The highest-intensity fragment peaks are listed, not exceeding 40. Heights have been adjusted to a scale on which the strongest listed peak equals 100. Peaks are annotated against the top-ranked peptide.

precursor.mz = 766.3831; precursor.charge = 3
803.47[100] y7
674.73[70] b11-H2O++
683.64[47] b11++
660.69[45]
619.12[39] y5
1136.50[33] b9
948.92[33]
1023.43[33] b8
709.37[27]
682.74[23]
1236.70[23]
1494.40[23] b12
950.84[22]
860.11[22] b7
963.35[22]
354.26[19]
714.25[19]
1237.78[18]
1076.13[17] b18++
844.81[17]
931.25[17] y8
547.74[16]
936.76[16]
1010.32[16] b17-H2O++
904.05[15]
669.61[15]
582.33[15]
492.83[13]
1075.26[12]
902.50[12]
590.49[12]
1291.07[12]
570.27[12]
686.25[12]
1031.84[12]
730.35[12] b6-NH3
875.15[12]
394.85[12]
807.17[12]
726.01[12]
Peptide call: (cam)-KLEFDGLYITEQPSEDDIK
Assignment confidence: 45%
Next best: KLEFD(cam)GLYITEQPSEDDIK, 10%; KLE(cam)FDGLYITEQPSEDDIK, 10%; K(cam)LEFDGLYITEQPSEDDIK, 5%; anything else, 30%
These differ only in where the modification sits.
Observed mass: 2296.127 Da

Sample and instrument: Source species: Mus musculus. Experimental condition: material: heart ventricle lysate. Protease for the digest: trypsin. Instrument: LTQ Orbitrap Discovery; fragmentation: CID. Fragment tolerance: 0.5 m/z.